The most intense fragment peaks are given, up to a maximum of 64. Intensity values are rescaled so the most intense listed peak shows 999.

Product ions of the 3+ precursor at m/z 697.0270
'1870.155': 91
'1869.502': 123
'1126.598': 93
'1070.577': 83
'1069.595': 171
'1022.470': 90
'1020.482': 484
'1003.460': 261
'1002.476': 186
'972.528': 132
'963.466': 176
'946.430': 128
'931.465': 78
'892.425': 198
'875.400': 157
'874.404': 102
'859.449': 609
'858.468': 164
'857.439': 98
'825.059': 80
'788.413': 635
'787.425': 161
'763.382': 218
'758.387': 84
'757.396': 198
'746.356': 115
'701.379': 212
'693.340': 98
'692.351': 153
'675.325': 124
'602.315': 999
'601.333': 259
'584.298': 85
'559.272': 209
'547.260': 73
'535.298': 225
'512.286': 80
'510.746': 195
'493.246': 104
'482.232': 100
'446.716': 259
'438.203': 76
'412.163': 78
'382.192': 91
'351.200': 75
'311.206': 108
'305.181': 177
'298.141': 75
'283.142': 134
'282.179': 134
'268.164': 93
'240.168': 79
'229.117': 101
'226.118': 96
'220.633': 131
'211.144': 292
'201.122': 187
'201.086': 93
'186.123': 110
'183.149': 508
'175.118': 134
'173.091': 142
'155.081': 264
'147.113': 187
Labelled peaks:
| m/z | ion |
|---|---|
| 147.113 | y1 +K |
| 305.181 | y3 +SA |
| 602.315 | y6 +PAQ(+0.98) |
| 701.379 | y7 +V |
| 351.200 | y7++ |
| 788.413 | y8 +S |
| 859.449 | y9 +A |
| 972.528 | y10 +L |
| 1069.595 | y11 +P |
| 535.298 | y11++ |
| 1126.598 | y12 +G |
| 493.246 | b5 |
| 692.351 | b8 +AGA |
| 763.382 | b9 +A |
| 382.192 | b9++ |
| 892.425 | b10 +E |
| 446.716 | b10++ |
| 963.466 | b11 +A |
| 482.232 | b11++ |
| 1020.482 | b12 +G |
| 510.746 | b12++ |
| 559.272 | b13++ +P |
| 201.122 | y2-NH3 |
| 584.298 | y6-H2O |
| 547.260 | b6-NH3 |
| 675.325 | b8-NH3 |
| 746.356 | b9-NH3 |
| 874.404 | b10-H2O |
| 875.400 | b10-NH3 |
| 438.203 | b10-NH3++ |
| 946.430 | b11-NH3 |
| 1002.476 | b12-H2O |
| 1003.460 | b12-NH3 |
| 155.081 | internal GP |
| 173.091 | internal AE-CO |
| 183.149 | internal PL-CO |
| 201.086 | internal AE |
| 211.144 | internal PL |
| 226.118 | internal AGP |
| 268.164 | internal GPL |
| 282.179 | internal PLA |
| 298.141 | internal PAQ(+0.98) |
Peptide matches:
#1 QGVHAAGAAEAGPLASVPAQ(+0.98)SAK, 95%
Calculated monoisotopic mass: 2088.0600 Da
Mass error: -0.4 ppm
Share of listed intensity explained: 78%
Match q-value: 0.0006
Source protein: Zinc finger CCCH-type antiviral protein 1-like (ZC3HAV1L, Q96H79)
Location: 269-291
Species: Homo sapiens

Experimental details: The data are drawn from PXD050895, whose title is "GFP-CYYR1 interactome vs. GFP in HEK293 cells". The origin of the sample is Homo sapiens. The sample: strain: HEK293; material: cell lysate; extract: GFP-Trap affinity pull-down. Enzyme: trypsin. MS/MS on Q Exactive HF-X, fragmentation by HCD.